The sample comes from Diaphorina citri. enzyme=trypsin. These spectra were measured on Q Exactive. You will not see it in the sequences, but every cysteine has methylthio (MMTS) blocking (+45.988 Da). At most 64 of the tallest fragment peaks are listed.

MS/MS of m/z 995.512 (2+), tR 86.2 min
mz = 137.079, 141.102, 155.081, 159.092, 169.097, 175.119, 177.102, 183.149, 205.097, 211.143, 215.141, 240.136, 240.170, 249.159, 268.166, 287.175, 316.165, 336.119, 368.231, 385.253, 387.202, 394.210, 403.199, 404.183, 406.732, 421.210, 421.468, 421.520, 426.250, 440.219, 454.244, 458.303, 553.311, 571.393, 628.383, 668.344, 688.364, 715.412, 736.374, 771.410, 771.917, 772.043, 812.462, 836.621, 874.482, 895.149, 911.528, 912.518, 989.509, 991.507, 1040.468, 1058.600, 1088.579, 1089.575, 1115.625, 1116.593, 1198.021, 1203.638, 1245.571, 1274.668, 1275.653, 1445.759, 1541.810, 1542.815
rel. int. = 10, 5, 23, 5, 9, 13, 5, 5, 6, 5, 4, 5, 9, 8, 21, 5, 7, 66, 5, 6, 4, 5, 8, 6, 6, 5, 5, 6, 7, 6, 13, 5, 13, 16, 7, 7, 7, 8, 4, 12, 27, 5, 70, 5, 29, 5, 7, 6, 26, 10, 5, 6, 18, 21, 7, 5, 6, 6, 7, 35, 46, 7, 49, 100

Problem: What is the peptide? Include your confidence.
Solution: GDYIPGIWVDGMDILAVR
Chance of being right: 0.99

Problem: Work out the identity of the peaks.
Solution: 336.119 = b3, 1541.810 = y14, 1274.668 = y11, 874.482 = y8, 989.509 = y9, 1089.575 = y10 M+1, 268.166 = int(IPG), 1088.579 = y10, 571.393 = y5, 553.311 = int(PGIWV), 175.119 = y1, 454.244 = int(PGIW), 771.410 = y14²⁺, 668.344 = int(PGIWVD), 159.092 = imm W

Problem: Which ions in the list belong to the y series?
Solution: y1, y5, y8, y9, y10, y11 and y14.